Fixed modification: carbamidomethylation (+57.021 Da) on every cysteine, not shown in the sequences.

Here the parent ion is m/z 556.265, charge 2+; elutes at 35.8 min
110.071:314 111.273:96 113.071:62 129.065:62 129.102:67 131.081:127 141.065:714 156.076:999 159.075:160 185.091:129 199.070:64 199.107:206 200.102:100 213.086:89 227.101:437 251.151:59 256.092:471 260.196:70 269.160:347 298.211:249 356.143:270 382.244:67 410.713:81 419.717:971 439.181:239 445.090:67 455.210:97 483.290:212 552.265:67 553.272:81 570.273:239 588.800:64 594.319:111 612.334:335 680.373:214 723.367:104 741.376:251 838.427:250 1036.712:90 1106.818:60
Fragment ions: {"156.08": "y1", "419.72": "y7++", "141.07": "b2-H2O", "256.09": "b3-H2O", "227.10": "internal PE", "269.16": "y2", "612.33": "y5", "110.07": "Imm-H", "356.14": "internal PEE", "741.38": "y6", "838.43": "y7", "570.27": "internal PEETI", "483.29": "y4", "199.11": "internal PE-CO", "159.08": "b2", "185.09": "internal DP-CO", "131.08": "a2", "594.32": "y5-H2O", "723.37": "y6-H2O", "213.09": "internal DP", "410.71": "y7-H2O++", "382.24": "y3", "251.15": "y2-H2O"}
Rank 1: GTDPEETILH (confident)
Mods: none
Molecular formula: C47H74N12O19
Calculated monoisotopic mass: 1110.5193 Da
Source protein: Myosin regulatory light chain 10 (MYL10, Q9BUA6)
Protein positions: 152-161
Measured neutral mass: 1110.515 Da
Stretches of unproven order: G1-T2

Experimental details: The sample originates from Homo sapiens. Fragmentation was carried out by HCD.